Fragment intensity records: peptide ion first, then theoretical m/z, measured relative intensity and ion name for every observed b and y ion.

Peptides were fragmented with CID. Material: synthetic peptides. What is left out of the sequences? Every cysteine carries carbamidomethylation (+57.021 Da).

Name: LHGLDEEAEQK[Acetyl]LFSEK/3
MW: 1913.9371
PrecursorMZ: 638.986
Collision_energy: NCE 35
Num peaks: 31
251.1503 1 b2
276.1554 6 y2
363.1874 49 y3
397.2263 4 y6++
433.2061 5 b8++
461.2556 11 y7++
497.7274 13 b9++
510.2558 44 y4
525.7769 7 y8++
536.2827 3 b5
561.2955 5 y9++
561.7567 16 b10++
623.3399 35 y5
625.8168 1 y10++
646.8095 13 b11++
665.3253 3 b6
690.3381 2 y11++
703.3515 34 b12++
776.8857 100 b13++
793.4454 16 y6
794.3679 13 b7
804.3936 1 y13++
820.4017 25 b14++
832.9043 3 y14++
865.4050 12 b8
884.9230 32 b15++
921.5040 13 y7
994.4476 7 b9
1050.5466 4 y8
1121.5837 1 y9
1122.5062 2 b10

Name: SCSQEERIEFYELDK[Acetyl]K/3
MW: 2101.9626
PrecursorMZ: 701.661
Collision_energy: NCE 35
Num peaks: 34
248.0699 7 b2
317.2183 10 y2
335.1020 1 b3
419.2213 2 y6++
432.2453 12 y3
439.1771 4 b7++
463.1606 2 b4
492.7555 8 y7++
495.7191 6 b8++
545.3293 17 y4
557.2768 1 y8++
560.2404 24 b9++
592.2031 2 b5
613.8188 9 y9++
633.7746 14 b10++
674.3719 23 y5
691.8694 9 y10++
715.3063 9 b11++
721.2457 2 b6
756.3907 12 y11++
779.8276 20 b12++
820.9119 6 y12++
836.3696 14 b13++
837.4352 24 y6
877.3469 5 b7
884.9412 16 y13++
893.8831 4 b14++
928.4573 100 y14++
978.9359 12 b15++
984.5037 23 y7
990.4309 5 b8
1113.5463 6 y8
1119.4735 7 b9
1266.5419 3 b10

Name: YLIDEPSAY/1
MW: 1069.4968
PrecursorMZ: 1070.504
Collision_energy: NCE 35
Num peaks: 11
340.1503 2 y3
390.2387 3 b3
437.2031 100 y4
505.2657 6 b4
566.2457 8 y5
634.3083 31 b5
681.2726 10 y6
731.3610 6 b6
794.3567 12 y7
818.3931 7 b7
889.4302 94 b8

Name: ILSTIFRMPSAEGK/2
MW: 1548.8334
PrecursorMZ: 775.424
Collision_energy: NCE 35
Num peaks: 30
227.1754 3 b2
314.2074 3 b3
333.1768 9 y3
404.2140 8 y4
415.2551 6 b4
491.2460 5 y5
511.7580 3 y9++
528.3392 5 b5
530.3046 3 b9++
568.3000 5 y10++
573.8206 1 b10++
588.2988 56 y6
618.8239 21 y11++
662.3399 100 y12++
673.8605 3 b12++
675.4076 4 b6
702.3712 8 b13++
719.3392 68 y7
831.5087 33 b7
875.4404 31 y8
962.5492 59 b8
1022.5088 86 y9
1059.6019 4 b9
1135.5929 23 y10
1146.6340 10 b10
1217.6711 23 b11
1236.6405 10 y11
1323.6726 38 y12
1346.7137 72 b12
1403.7351 21 b13

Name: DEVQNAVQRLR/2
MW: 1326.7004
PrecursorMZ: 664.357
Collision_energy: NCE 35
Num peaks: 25
245.0768 6 b2
288.2030 3 y2
336.2192 1 y5++
344.1452 3 b3
371.7378 2 y6++
428.7592 3 y7++
444.3041 2 y3
472.2038 2 b4
492.7885 4 y8++
520.7596 2 b9++
542.3227 54 y9++
572.3627 4 y4
577.3016 3 b10++
586.2467 3 b5
606.8440 100 y10++
657.2839 5 b6
671.4311 1 y5
742.4683 2 y6
756.3522 1 b7
856.5112 2 y7
884.4108 2 b8
984.5698 2 y8
1040.5120 4 b9
1083.6382 2 y9
1153.5961 7 b10

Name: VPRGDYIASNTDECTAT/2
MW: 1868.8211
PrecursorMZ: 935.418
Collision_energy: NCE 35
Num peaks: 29
353.2296 3 b3
452.1810 5 y4
525.2780 14 b5
581.2236 4 y5
645.3097 3 b12++
688.3413 18 b6
696.2505 2 y6
709.8309 5 b13++
789.8463 11 b14++
797.2982 6 y7
801.4254 70 b7
840.3701 24 b15++
872.4625 71 b8
875.8887 100 b16++
885.8836 16 y16++
911.3411 8 y8
959.4945 19 b9
998.3731 14 y9
1069.4103 26 y10
1073.5375 20 b10
1174.5851 16 b11
1182.4943 8 y11
1289.6121 32 b12
1345.5576 5 y12
1418.6547 27 b13
1517.6061 2 y14
1578.6853 8 b14
1673.7072 2 y15
1679.7330 1 b15

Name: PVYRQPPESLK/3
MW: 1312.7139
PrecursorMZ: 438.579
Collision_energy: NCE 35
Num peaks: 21
147.1128 2 y1
197.1284 6 b2
258.6501 3 b4++
260.1969 1 y2
322.6794 13 b5++
335.6921 11 y6++
347.2289 5 y3
360.1918 3 b3
371.2057 5 b6++
399.7214 2 y7++
476.2715 4 y4
477.7720 4 y8++
484.2534 11 b8++
516.2929 5 b4
527.7695 15 b9++
559.3036 100 y9++
573.3243 10 y5
584.3115 3 b10++
608.8379 61 y10++
644.3515 8 b5
670.3770 6 y6

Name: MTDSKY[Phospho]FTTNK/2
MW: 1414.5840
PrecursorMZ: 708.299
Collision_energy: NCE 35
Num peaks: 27
233.0954 3 b2
261.1557 14 y2
348.1224 14 b3
362.2034 15 y3
427.1782 1 y6++
435.1544 8 b4
463.2511 33 y4
477.1774 7 b7++
491.2257 18 y7++
527.7012 8 b8++
534.7417 100 y8++
563.2494 10 b5
578.2250 6 b9++
592.2552 72 y9++
610.3195 41 y5
635.2465 19 b10++
642.7791 85 y10++
806.2791 20 b6
853.3492 80 y6
953.3475 30 b7
981.4442 19 y7
1054.3951 21 b8
1068.4762 42 y8
1155.4427 23 b9
1183.5031 19 y9
1269.4857 64 b10
1284.5508 6 y10

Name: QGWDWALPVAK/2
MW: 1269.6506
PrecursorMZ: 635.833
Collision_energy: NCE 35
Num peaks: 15
218.1499 7 y2
372.1666 7 b3
414.2711 100 y4
487.1936 14 b4
527.3552 34 y5
543.2925 17 y9++
571.8033 41 y10++
598.3923 55 y6
673.2729 3 b5
744.3100 7 b6
784.4716 31 y7
857.3940 24 b7
899.4985 21 y8
1085.5779 10 y9
1124.5524 10 b10

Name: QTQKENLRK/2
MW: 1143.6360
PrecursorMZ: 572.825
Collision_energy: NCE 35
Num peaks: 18
230.1135 3 b2
243.6372 3 b4++
303.2139 3 y2
358.1721 3 b3
394.2429 5 y6++
416.2980 3 y3
458.2722 14 y7++
486.2671 5 b4
499.7725 100 b8++
508.7960 65 y8++
530.3409 17 y4
615.3097 5 b5
659.3835 14 y5
729.3526 2 b6
787.4785 9 y6
915.5370 9 y7
998.5378 5 b8
1016.5847 3 y8

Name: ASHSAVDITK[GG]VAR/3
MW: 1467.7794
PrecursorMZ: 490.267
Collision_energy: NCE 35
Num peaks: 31
159.0764 2 b2
173.1159 2 y3++
175.1190 13 y1
227.6059 2 b5++
246.1561 25 y2
277.1401 2 b6++
294.1848 13 y4++
296.1353 5 b3
334.6536 7 b7++
345.2245 100 y3
383.1674 11 b4
391.1956 8 b8++
401.2507 77 y6++
441.7194 10 b9++
454.2045 9 b5
458.7642 9 y7++
508.2984 6 y8++
543.8170 4 y9++
553.2729 13 b6
562.7884 18 b10++
587.3624 56 y4
612.3226 15 b11++
647.8411 15 b12++
655.8624 11 y11++
668.2998 52 b7
688.4100 31 y5
699.3784 3 y12++
781.3839 25 b8
801.4941 4 y6
882.4316 7 b9
916.5211 2 y7

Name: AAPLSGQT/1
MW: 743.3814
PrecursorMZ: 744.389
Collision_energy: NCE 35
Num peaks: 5
392.1776 2 y4
440.2504 6 b5
497.2718 5 b6
602.3144 100 y6
625.3304 31 b7

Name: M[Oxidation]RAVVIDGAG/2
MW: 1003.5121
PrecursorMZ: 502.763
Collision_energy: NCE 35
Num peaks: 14
204.0979 2 y3
319.1248 7 y4
343.7045 1 b6++
401.2180 2 b7++
429.7287 22 b8++
432.2089 8 y5
465.2473 100 b9++
474.2493 8 b4
531.2773 4 y6
573.3177 12 b5
686.4018 18 b6
701.3828 2 y8
801.4287 8 b7
858.4502 7 b8

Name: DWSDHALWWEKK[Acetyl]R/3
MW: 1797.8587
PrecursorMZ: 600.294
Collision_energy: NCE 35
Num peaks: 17
302.1135 6 b2
345.2245 3 y2
394.7243 4 y5++
473.3195 6 y3
487.7640 4 y6++
544.3060 2 y7++
579.8246 6 y8++
648.3540 18 y9++
705.8675 16 y10++
712.2686 1 b6
749.3835 100 y11++
788.4413 4 y5
812.8808 1 b12++
825.3526 4 b7
974.5207 2 y6
1011.4319 3 b8
1197.5112 1 b9